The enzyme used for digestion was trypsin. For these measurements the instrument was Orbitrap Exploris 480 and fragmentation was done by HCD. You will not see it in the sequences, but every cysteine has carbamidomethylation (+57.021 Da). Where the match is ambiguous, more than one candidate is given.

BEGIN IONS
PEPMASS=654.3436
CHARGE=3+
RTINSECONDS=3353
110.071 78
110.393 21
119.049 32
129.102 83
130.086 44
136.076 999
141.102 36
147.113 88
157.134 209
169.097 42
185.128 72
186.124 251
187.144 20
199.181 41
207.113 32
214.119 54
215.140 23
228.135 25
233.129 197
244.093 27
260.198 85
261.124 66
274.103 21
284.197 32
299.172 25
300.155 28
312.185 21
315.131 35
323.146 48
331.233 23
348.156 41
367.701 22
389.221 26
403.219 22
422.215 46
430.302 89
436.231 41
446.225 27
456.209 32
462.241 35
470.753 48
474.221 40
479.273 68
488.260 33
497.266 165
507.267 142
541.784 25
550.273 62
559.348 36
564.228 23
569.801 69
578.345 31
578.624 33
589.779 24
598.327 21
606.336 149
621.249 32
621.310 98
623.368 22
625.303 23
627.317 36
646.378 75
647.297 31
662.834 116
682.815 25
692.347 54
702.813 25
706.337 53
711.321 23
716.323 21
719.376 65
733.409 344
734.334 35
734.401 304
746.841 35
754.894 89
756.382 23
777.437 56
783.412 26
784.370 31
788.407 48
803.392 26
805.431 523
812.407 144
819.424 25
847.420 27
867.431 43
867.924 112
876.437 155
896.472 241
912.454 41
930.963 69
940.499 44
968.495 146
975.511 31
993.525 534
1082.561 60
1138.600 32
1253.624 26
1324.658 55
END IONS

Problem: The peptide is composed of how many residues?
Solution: It contains 18 residues.

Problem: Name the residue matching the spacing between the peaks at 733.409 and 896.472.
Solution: It works out to 163.063, which fits tyrosine (Y) (residue mass 163.063).

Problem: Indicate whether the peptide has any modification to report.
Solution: No, there is none to report.

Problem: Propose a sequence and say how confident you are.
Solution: AINAHVQAYPYSSEGLLK
Confidence: almost certain

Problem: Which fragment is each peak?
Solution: 110.071: imm H | 129.102: y1-H2O | 130.086: y1-NH3 | 136.076: imm Y | 147.113: y1 | 157.134: a2 | 185.128: b2 | 187.144: y3++ | 228.135: int IN | 233.129: int YP-CO | 260.198: y2 | 261.124: int YP | 274.103: int SEG | 284.197: int GLL | 299.172: b3 | 300.155: int EGL | 323.146: int NAH | 348.156: int PYS | 367.701: b7++ | 403.219: b8++ | 422.215: int NAHV | 430.302: y4 | 436.231: int INAH | 479.273: a5 | 488.260: y9-H2O++ | 497.266: y9++ | 507.267: b5 | 559.348: y5 | 564.228: int PYSSE | 578.345: a6 | 606.336: b6 | 621.249: int PYSSEG | 646.378: y6 | 733.409: y7 | 734.401: b7 | 777.437: a8 | 788.407: b8-NH3 | 805.431: b8 | 896.472: y8 | 940.499: a9 | 968.495: b9 | 975.511: y9-H2O | 993.525: y9

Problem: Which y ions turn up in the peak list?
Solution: y1, y2, y3, y4, y5, y6, y7, y8 and y9.

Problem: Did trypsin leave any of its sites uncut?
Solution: No missed sites.